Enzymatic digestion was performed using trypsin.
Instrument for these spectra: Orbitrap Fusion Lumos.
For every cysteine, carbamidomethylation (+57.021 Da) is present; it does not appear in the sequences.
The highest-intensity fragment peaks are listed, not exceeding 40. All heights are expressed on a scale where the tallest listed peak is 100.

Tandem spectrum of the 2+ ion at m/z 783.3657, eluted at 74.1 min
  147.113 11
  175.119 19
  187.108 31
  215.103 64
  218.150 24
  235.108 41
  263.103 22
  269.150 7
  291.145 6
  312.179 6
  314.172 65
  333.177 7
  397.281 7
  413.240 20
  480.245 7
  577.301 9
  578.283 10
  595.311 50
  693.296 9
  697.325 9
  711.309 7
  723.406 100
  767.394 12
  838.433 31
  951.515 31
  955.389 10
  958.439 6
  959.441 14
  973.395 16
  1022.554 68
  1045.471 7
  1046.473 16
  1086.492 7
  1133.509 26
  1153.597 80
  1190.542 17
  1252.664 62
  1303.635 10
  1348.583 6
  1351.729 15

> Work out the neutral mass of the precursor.
(m/z − 1.00728) × 2 = 1564.717 Da.

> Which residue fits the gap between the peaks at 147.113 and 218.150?
The residue mass of alanine (A) is 71.037, which matches the gap of 71.037.

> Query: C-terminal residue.
Residue: lysine (K).

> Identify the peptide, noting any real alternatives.
DFIGDNHSSIFDAK, 99%

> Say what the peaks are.
147.113 is y_1+ | 218.150 is y_2+ | 235.108 is a_2+ | 263.103 is b_2+ | 333.177 is y_3+ | 480.245 is y_4+ | 767.394 is y_7+ | 955.389 is b_9-H2O+ | 973.395 is b_9+ | 1086.492 is b_10+ | 1190.542 is y_11+ | 1303.635 is y_12+ | 1348.583 is b_12+

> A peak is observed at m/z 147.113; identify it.
The peak at m/z 147.113 comes from y_1+, that is, the last residue (K), charge 1+.

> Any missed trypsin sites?
Missed sites: 0.